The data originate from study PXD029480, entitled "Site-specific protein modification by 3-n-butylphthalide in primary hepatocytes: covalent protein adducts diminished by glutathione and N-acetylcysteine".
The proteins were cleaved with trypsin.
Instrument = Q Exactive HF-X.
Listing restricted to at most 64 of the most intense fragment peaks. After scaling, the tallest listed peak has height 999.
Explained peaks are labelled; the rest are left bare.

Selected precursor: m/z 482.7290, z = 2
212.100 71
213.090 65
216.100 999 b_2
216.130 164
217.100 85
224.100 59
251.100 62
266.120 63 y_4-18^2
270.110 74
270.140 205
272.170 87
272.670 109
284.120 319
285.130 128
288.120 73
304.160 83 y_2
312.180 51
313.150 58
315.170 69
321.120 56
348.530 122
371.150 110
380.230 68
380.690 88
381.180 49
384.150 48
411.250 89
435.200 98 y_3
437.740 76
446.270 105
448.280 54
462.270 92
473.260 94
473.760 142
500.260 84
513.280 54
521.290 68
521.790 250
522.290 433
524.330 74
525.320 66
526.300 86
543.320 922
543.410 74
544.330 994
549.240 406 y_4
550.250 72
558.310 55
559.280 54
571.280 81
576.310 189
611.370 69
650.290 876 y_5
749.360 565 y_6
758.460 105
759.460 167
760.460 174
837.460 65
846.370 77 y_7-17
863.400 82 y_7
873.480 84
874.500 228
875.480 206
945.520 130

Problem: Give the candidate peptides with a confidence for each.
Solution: TNVTNMER
Conf.: high
Other contenders: none close

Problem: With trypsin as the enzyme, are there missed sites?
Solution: None present.

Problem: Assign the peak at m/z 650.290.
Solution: m/z 650.290, ion y_5, the last 5 residues (TNMER), charge 1+.

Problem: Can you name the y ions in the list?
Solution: y2, y3, y4, y5, y6 and y7.